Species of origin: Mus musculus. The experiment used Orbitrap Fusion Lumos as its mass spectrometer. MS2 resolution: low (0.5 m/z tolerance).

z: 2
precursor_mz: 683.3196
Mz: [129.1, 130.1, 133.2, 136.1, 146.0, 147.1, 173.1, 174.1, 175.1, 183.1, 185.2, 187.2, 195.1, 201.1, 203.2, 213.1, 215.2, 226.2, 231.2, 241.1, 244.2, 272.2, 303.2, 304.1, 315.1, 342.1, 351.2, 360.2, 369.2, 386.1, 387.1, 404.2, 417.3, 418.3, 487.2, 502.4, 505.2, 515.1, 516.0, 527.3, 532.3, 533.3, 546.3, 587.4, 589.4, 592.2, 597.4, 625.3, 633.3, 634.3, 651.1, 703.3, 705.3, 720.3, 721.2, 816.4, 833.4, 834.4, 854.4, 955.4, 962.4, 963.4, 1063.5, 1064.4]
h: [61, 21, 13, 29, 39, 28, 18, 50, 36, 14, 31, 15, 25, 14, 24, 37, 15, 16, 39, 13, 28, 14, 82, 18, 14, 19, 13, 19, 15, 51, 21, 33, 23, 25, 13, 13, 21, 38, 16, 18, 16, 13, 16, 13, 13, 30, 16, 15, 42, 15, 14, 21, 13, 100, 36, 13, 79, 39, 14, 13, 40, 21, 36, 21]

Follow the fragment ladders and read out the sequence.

Precursor m/z 683.3196, charge 2+, neutral mass 1364.625 Da.

Take water plus a proton (19.018) as the start and read the y series from the C-terminus:
y1 147.1: +128.1 = K/Q
y2 303.2: +156.1 = R
y3 418.3: +115.1 = D
y4 546.3: +128.0 = K/Q
y5 633.3: +87.0 = S
y6 720.3: +87.0 = S
y7 833.4: +113.1 = L/I
y8 962.4: +129.0 = E
y9 1063.5: +101.1 = T
From: last y ion; to: whole peptide (MH+); difference: 302.1 = a gap of unknown composition

b series, N-terminal end first, starting from the mass of a proton (1.007):
b? 174.1: +173.1 = a gap of unknown composition
b? 404.2: +230.1 = a gap that may be D + D, or E + T, or M + V (this step gives no order)

The complement of y 1063.5 lies 129.0 from b 174.1: E

Partial sequence: {173.1}ETELSS(K/Q)DR(K/Q). L = Leu or Ile.

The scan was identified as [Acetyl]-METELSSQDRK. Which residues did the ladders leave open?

173.1 Da is [Acetyl]-M, whose residues add up to 173.051.
Calculated mass 1364.624 Da; observed 1364.625 Da.

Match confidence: confident, 99%
Identified fragments: 720.3 is y_6 | 303.2 is y_2 | 833.4 is y_7 | 129.1 is y_1-H2O | 386.1 is b_3-H2O | 174.1 is b_1 | 633.3 is y_5 | 962.4 is y_8 | 146.0 is a_1 | 834.4 is y_7 M+1 | 515.1 is b_4-H2O | 1063.5 is y_9 | 721.2 is y_6 M+1 | 404.2 is b_3 | 147.1 is y_1 | 418.3 is y_3 | 417.3 is y_7^2+ | 1064.4 is y_9 M+1 | 963.4 is y_8 M+1 | 505.2 is a_4 | 532.3 is y_9^2+ | 516.0 is b_4-H2O M+1 | 546.3 is y_4 | 634.3 is y_5 M+1 | 705.3 is a_6